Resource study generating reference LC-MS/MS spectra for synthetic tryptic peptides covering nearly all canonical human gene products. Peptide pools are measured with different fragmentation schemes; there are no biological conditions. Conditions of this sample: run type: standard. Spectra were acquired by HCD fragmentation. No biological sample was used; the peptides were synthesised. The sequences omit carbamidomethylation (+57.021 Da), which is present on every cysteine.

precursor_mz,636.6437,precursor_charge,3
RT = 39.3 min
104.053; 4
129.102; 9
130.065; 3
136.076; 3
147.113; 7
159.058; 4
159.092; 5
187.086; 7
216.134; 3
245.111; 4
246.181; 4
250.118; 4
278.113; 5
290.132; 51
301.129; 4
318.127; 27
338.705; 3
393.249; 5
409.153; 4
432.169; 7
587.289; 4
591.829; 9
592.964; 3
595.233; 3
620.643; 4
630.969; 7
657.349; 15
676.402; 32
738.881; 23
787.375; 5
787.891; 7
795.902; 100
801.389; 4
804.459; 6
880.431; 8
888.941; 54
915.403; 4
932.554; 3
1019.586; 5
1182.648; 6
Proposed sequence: MWNYMYSKQPSVFVK (prob. 99%)
Mods: none
Chemical formula: C90H130N20O22S2
Precursor error: -0.9 ppm
Precursor neutral mass: 1906.909 Da
Order not fixed by the main ion series: P10-V12
Peak assignments: y1 147.113; y2 246.181; y3 393.249; y6 676.402; y6^2 338.705; y7 804.459; y8 932.554; y9 1019.586; y10 1182.648; y10^2 591.829; y11^2 657.349; y12^2 738.881; y13^2 795.902; y14^2 888.941; y14^3 592.964; b2 318.127; b3 432.169; b4 595.233; y1-H2O 129.102; y14-NH3^2 880.431; a2 290.132; precursor-NH3^3 630.969; int. SK 216.134; int. NY-CO 250.118; int. NY 278.113; int. WN 301.129; int. NYM 409.153; M immonium 104.053; Y immonium 136.076; W immonium 159.092